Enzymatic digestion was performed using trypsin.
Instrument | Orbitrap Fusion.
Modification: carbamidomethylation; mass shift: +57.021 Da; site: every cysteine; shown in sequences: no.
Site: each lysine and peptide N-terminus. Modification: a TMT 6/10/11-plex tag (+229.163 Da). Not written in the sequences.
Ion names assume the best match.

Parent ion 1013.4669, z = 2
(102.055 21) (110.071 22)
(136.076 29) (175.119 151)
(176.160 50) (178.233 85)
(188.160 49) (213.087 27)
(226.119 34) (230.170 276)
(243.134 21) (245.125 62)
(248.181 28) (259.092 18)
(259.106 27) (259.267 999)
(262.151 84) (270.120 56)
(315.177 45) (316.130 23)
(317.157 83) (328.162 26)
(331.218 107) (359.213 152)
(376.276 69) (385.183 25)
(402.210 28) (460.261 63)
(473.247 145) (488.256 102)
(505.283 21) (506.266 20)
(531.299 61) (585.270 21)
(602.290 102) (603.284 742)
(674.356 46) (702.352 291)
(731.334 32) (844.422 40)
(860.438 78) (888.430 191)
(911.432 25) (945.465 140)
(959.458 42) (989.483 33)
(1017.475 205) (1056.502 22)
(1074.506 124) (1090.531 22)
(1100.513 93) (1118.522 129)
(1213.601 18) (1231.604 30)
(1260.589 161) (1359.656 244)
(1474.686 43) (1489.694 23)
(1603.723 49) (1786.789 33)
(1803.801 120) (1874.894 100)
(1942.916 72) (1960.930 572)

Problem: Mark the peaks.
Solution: 175.12 -> y1+ +R | 262.15 -> y2+ +S | 359.21 -> b1+ +E | 488.26 -> b2+ +E | 603.28 -> b3+ +D | 702.35 -> b4+ +V | 888.43 -> b5+ +W | 1017.48 -> b6+ +E | 1118.52 -> b7+ +T | 1231.60 -> b8+ +L | 1489.69 -> b10+ +EE | 245.13 -> y2-NH3+ | 402.21 -> y4-CH4SO+ | 473.25 -> y5-CH4SO+ | 602.29 -> y6-CH4SO+ | 731.33 -> y7-CH4SO+ | 844.42 -> y8-CH4SO+ | 945.47 -> y9-CH4SO+ | 1074.51 -> y10-CH4SO+ | 1260.59 -> y11-CH4SO+ | 1359.66 -> y12-CH4SO+ | 1474.69 -> y13-CH4SO+ | 1603.72 -> y14-CH4SO+ | 585.27 -> b3-H2O+ | 1100.51 -> b7-H2O+ | 1213.60 -> b8-H2O+ | 331.22 -> a1+ | 460.26 -> a2+ | 674.36 -> a4+ | 860.44 -> a5+ | 989.48 -> a6+ | 1090.53 -> a7+ | 102.06 -> imm. E | 230.17 -> cleaved tag

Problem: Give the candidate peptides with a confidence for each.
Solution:
- EEDVWETLEEAGM(+15.99)SR - almost certain, 99%

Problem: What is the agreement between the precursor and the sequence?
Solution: Referenced to the computed m/z of 1013.4673, the error is -0.4 ppm.